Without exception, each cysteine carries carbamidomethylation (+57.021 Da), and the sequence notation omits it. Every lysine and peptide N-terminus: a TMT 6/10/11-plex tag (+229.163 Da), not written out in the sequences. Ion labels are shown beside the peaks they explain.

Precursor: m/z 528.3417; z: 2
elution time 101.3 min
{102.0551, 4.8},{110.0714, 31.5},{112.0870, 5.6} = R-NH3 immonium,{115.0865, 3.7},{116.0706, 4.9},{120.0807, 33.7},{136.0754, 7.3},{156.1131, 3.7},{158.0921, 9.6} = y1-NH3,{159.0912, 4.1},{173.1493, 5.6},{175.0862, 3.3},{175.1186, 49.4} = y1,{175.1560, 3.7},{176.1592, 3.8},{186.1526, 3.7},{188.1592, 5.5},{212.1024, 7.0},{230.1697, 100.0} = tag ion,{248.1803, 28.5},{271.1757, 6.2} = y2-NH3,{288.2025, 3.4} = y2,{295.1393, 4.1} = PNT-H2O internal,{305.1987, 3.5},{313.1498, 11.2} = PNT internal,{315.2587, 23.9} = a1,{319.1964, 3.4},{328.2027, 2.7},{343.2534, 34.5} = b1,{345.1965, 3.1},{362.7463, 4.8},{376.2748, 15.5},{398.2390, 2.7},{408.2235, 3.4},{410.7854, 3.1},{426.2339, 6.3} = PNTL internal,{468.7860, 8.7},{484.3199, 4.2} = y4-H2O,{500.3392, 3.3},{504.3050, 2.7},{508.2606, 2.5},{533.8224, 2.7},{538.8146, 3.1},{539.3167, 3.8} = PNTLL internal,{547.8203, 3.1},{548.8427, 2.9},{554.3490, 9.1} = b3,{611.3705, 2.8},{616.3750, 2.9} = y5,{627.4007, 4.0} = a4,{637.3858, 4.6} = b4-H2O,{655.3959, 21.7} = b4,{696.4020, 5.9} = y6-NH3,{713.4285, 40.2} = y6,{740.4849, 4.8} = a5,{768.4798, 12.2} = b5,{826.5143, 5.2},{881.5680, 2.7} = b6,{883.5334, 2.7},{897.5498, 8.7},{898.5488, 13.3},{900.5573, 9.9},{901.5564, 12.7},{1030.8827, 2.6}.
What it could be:
  LPNTLLR, probability 0.99
Modified residues: only the fixed ones; Elemental formula: C45[13C]4H87N12[15N]O12; Theoretical neutral mass: 1054.6702 Da; Precursor error: -1.3 ppm; Intensity explained: 57%; Order not shown by the fragments: none

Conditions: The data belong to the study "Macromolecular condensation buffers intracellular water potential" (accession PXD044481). This one is from Mus musculus. The peptides result from digestion with trypsin. Data were collected with HCD fragmentation on Q Exactive.